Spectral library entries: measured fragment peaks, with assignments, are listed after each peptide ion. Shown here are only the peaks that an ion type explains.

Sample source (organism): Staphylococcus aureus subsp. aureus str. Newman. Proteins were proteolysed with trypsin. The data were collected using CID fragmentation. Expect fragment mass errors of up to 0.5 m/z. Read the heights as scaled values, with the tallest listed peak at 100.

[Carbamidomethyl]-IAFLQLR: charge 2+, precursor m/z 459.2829
143.11 12 a1
214.13 22 a2
242.13 25 b2
288.25 3 y2
389.27 11 b3
416.34 8 y3
502.36 3 b4
529.39 15 y4
676.48 100 y5
743.58 2 b6
747.55 13 y6
How sure: 0.85